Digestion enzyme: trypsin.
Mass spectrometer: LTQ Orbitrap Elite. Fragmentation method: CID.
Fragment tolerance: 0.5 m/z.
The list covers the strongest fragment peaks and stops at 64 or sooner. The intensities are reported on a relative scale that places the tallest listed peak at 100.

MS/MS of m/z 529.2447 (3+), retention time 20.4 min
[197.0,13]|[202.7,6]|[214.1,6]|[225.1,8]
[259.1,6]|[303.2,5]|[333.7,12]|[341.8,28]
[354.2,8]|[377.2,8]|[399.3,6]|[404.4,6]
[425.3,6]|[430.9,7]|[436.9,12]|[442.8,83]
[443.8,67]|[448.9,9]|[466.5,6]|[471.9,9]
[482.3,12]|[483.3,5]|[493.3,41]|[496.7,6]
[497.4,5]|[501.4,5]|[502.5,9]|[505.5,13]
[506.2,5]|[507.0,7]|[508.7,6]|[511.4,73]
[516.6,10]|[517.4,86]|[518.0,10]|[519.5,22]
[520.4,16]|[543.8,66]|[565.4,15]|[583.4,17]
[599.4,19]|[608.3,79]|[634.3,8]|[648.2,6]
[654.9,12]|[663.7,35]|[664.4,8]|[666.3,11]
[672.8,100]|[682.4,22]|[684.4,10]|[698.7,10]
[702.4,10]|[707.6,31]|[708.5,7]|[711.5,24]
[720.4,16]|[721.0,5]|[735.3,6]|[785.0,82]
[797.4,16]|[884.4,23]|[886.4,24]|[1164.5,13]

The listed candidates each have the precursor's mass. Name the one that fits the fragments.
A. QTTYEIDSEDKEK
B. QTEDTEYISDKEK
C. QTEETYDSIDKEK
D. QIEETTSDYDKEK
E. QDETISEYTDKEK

Option D. In terms of matched b and y ions, the counts are 8 for A, 6 for B, 4 for C, 15 for D and 4 for E.

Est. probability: 0.99
Fragment assignments: y3 404.4 | y3 2+ 202.7 | y4 519.5 | y5 682.4 | y5 2+ 341.8 | y6 797.4 | y6 2+ 399.3 | y7 884.4 | y7 2+ 442.8 | y8 2+ 493.3 | y9 2+ 543.8 | y10 2+ 608.3 | y11 2+ 672.8 | y11 3+ 448.9 | b6 702.4 | y2-NH3 259.1 | y4-H2O 501.4 | y10-H2O 2+ 599.4 | b2-NH3 225.1 | b3-NH3 354.2 | b4-H2O 482.3 | b6-H2O 684.4 | b8-H2O 886.4 | b10-H2O 1164.5 | b12-H2O 2+ 711.5 | a2 214.1 | b12 2+ or y12-H2O 2+ 720.4